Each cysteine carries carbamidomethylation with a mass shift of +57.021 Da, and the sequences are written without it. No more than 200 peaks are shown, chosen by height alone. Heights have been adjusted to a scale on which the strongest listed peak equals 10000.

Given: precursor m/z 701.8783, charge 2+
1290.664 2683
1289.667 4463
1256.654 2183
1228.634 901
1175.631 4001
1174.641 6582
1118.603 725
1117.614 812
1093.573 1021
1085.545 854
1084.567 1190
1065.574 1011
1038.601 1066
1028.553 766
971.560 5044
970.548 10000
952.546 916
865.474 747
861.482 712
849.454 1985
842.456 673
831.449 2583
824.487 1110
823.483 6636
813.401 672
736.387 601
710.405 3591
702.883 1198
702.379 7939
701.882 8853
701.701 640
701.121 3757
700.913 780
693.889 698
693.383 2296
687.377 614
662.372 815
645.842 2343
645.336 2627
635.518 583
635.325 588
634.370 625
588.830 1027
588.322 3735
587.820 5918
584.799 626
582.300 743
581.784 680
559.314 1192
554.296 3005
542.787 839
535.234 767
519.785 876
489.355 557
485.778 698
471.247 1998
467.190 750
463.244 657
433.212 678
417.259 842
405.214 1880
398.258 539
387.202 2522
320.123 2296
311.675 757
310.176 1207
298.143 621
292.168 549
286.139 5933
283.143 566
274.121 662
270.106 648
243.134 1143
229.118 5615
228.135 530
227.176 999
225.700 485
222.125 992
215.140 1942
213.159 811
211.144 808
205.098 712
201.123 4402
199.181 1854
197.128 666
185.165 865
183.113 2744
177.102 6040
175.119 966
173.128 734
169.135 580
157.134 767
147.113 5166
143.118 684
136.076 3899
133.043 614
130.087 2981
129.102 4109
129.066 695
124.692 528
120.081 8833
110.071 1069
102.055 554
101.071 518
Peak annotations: {"147.113": "y1", "310.176": "y2", "554.296": "y4", "710.405": "y5", "823.483": "y6", "970.548": "y7", "485.778": "y7(2+)", "1117.614": "y8", "559.314": "y8(2+)", "1174.641": "y9", "587.820": "y9(2+)", "1289.667": "y10", "645.336": "y10(2+)", "229.118": "b2", "286.139": "b3", "433.212": "b4", "849.454": "b7", "1093.573": "b9", "1256.654": "b10", "129.102": "y1-18", "130.087": "y1-17", "831.449": "b7-18", "201.123": "a2", "405.214": "a4", "701.882": "prec(2+)", "177.102": "internal GF-28", "205.098": "internal GF", "320.123": "internal DGF", "417.259": "internal FIR", "467.190": "internal DGFF", "120.081": "immonium F", "136.076": "immonium Y", "588.322": "y9(2+) iso1", "645.842": "y10(2+) iso1", "702.379": "prec(2+) iso1", "702.883": "prec(2+) iso2", "824.487": "y6 iso1", "971.560": "y7 iso1", "1290.664": "y10 iso1"}
ID: LDGFFIRPFYK (confident)
Modified residues: none; Chemical formula: C71H99N15O15; Monoisotopic mass: 1401.7445 Da; Bonds covered: 9 of 10; Neutral mass: 1401.742 Da; Residues whose order the peaks leave open: P8-F9

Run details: Organism: Homo sapiens. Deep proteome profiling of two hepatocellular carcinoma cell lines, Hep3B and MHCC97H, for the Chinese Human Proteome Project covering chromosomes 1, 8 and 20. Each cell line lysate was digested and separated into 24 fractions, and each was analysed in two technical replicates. Sample conditions: run type: fraction series; strain: MHCC97H; material: cells; health: hepatocellular carcinoma; method: Q Exactive, data-dependent LC-MS/MS; fraction: fraction 20. Fragmentation: HCD.